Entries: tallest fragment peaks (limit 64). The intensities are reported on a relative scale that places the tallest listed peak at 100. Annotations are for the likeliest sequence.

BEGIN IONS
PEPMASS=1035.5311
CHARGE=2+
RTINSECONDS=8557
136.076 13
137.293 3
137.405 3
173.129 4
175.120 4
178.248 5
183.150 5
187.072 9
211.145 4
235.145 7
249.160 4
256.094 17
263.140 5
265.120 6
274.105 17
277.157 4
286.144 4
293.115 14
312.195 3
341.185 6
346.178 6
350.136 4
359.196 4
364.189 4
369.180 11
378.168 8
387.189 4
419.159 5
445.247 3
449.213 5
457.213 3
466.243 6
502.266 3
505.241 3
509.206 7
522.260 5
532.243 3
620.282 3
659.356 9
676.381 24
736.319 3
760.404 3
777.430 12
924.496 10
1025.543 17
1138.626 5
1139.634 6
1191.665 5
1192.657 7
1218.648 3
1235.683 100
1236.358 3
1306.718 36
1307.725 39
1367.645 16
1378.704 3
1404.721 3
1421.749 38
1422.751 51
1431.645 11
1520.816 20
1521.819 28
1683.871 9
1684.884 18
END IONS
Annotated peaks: 175.12 y1+, 466.24 y3+, 676.38 y5+, 777.43 y6+, 924.50 y7+, 1025.54 y8+, 1138.63 y9+, 1235.68 y10+, 1306.72 y11+, 1421.75 y12+, 1520.82 y13+, 1683.87 y14+, 187.07 b2+, 274.11 b3+, 387.19 b4+, 449.21 y3-NH3+, 659.36 y5-NH3+, 760.40 y6-NH3+, 1218.65 y10-NH3+, 1404.72 y12-NH3+, 256.09 b3-H2O+, 369.18 b4-H2O+, 532.24 b5-H2O+, 359.20 a4+, 183.15 int. PI-CO, 211.15 int. PI, 235.15 int. YV-CO, 249.16 int. IY-CO, 263.14 int. YV, 277.16 int. IY, 312.20 int. PIT, 346.18 int. FTP, 364.19 int. SIY, 378.17 int. YVD, 502.27 int. PIYQ, 136.08 Y immonium, 1139.63 y9+ M+1, 1307.73 y11+ M+1, 1422.75 y12+ M+1, 1521.82 y13+ M+1, 1684.88 y14+ M+1
Suggested sequence: GESIYVDAPITFTPIYQR
Est. probability: 0.99
Modified residues: none; Formula: C96H144N22O29; Calculated mass: 2069.0470 Da; Matched intensity: 82%; Bond coverage: 14 of 17; Organism: Caenorhabditis elegans; Precursor neutral mass: 2069.048 Da

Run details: The sample material stems from Caenorhabditis elegans. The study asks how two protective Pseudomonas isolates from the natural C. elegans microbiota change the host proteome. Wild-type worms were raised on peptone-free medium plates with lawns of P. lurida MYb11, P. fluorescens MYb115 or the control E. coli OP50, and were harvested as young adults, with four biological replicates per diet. Experimental condition: material: whole body; genotype: wild type; treatment: Pseudomonas lurida MYb11; time: 12 h post L4 (young adult); medium: peptone-free medium plates. Cleaved with trypsin. Peptides were fragmented with HCD and the spectra were recorded on Orbitrap Fusion Lumos.